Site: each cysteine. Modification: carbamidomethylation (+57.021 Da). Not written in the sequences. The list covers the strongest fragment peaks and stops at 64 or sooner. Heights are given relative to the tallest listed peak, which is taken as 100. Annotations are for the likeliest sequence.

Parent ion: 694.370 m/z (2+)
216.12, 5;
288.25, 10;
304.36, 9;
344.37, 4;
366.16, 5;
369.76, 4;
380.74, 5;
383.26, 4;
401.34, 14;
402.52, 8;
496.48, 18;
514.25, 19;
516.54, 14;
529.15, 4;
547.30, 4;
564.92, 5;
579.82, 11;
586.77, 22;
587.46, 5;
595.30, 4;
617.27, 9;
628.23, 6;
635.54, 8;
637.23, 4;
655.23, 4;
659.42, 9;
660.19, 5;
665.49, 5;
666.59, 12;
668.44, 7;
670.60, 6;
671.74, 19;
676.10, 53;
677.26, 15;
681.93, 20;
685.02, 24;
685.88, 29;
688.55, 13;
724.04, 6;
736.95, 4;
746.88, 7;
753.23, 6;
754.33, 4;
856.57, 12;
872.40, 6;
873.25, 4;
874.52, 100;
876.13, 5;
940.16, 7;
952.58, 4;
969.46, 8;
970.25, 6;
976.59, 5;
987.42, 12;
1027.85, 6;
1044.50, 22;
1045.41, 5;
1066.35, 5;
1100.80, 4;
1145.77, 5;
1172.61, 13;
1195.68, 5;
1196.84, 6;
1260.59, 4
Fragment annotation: 874.52 y7; 1044.50 y9; 586.77 y10(2+); 514.25 b5; 401.34 y3 or b4; 516.54 y4; 1172.61 y10; 688.55 y6; 987.42 b9 or y8; 856.57 y7-H2O; 288.25 y2; 617.27 y5; 872.40 b8; 216.12 b2; 1195.68 b11-H2O; 1045.41 y9 M+1; 344.37 b3; 873.25 b8 M+1
Proposed sequence: NTQGIWATDLLR
Confidence in the match: 99%
Other contenders: nothing close
Mods: none | Chemical formula: C61H98N18O19 | Calculated mass: 1386.7256 Da | Share of listed intensity explained: 42% | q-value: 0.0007 | Precursor neutral mass: 1386.725 Da | Termini: one end was not made by the enzyme

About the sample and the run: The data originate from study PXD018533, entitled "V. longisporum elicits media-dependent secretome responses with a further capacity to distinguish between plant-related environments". Source organism: Verticillium longisporum. Experimental condition: strain: Vl43; material: culture supernatant (exoproteome); medium: simulated xylem medium; time: 4 days in test medium after 4 days pre-culture. Proteins were subjected to digestion with trypsin. Mass spectrometer: LTQ Orbitrap Velos. Fragmentation method: CID. Fragments were measured at unit resolution, so match them within 0.5 m/z.